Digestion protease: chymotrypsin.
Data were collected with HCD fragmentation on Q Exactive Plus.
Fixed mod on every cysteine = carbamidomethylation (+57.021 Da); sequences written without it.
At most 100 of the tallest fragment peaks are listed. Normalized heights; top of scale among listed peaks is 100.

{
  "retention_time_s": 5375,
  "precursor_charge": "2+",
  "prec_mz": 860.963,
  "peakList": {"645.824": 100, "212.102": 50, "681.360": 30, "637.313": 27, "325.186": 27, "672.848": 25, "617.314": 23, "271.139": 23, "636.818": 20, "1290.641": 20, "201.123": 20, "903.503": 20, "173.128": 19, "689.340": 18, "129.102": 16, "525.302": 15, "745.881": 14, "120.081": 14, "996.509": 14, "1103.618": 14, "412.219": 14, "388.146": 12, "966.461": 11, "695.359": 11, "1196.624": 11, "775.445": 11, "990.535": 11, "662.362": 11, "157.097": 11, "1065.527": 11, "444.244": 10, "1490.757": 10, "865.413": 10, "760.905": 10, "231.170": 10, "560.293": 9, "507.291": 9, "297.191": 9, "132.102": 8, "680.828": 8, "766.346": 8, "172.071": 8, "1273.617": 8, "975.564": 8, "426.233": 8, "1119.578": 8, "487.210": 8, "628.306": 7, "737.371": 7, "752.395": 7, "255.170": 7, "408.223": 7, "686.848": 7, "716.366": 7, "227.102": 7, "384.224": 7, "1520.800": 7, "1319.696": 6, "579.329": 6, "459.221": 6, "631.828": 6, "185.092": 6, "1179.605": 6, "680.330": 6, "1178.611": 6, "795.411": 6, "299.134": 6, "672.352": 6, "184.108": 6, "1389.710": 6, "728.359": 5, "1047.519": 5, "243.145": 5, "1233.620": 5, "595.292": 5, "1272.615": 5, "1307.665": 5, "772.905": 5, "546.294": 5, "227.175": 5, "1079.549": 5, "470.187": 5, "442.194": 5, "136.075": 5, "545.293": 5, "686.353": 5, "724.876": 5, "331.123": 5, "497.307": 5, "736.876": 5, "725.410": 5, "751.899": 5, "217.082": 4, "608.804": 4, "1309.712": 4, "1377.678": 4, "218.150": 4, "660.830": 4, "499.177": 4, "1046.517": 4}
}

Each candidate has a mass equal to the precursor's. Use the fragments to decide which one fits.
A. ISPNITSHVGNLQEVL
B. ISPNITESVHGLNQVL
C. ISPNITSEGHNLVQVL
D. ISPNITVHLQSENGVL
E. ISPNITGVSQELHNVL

Final answer: D, ISPNITVHLQSENGVL. The b and y ion matches total 13 for A, 12 for B, 12 for C, 16 for D and 12 for E.

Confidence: secure
Ions assigned: PNI internal = 325.186; NGV internal = 271.139; b2 = 201.123; a2 = 173.128; b5 = 525.302; b14++ = 745.881; y9 = 996.509; b10 = 1103.618; b4 = 412.219; SENG internal = 388.146; y11 = 1196.624; PNITVH internal = 662.362; b14 = 1490.757; y14++ = 760.905; y2 = 231.170; b5-H2O = 507.291; y1 = 132.102; b9 = 975.564; PNIT internal = 426.233; b14-NH3++ = 737.371; y14-NH3++ = 752.395; y4-H2O = 384.224; y14 = 1520.800; b12 = 1319.696; y11-NH3 = 1179.605; y11-H2O = 1178.611; b15++ = 795.411; SPN internal = 299.134; y7-H2O = 728.359; SEN internal = 331.123; a5 = 497.307; b14-H2O++ = 736.876; y14-H2O++ = 751.899; y12 = 1309.712